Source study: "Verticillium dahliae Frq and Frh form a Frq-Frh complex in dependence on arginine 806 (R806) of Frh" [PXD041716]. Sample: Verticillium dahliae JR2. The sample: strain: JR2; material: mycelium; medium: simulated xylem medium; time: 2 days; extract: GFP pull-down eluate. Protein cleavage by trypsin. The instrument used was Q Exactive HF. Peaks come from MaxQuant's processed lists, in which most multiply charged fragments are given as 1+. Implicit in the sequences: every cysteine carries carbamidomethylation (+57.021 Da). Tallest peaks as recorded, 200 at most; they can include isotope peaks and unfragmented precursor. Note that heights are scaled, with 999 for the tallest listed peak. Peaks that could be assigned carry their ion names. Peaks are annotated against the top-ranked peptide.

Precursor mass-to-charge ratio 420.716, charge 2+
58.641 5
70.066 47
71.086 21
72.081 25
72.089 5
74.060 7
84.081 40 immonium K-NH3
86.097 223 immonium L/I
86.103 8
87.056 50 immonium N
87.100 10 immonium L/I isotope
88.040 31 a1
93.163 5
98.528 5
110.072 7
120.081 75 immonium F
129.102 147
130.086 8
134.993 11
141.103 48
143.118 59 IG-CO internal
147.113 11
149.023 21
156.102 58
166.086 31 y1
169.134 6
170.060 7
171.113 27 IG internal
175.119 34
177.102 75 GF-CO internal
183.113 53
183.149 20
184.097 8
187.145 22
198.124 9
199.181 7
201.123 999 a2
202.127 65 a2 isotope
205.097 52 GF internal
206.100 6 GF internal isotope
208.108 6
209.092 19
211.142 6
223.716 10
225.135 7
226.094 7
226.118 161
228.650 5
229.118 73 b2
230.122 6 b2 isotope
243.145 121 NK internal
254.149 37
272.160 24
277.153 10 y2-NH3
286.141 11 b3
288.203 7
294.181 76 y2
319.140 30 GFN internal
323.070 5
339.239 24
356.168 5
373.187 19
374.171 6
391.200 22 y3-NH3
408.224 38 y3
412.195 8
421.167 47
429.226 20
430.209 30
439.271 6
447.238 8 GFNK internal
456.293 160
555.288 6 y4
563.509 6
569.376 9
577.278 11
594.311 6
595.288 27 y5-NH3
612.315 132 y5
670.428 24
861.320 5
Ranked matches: {"DIGFNKF": 0.95}
Mods: none
Calculated monoisotopic mass: 839.4178 Da
Matched intensity: 64%
Cleavages seen: 5 of 6
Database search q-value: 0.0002
Organism: Verticillium dahliae
Measured neutral mass: 839.417 Da
Cleavage: one end was not made by the enzyme
Residues the ladder does not order: D1-I2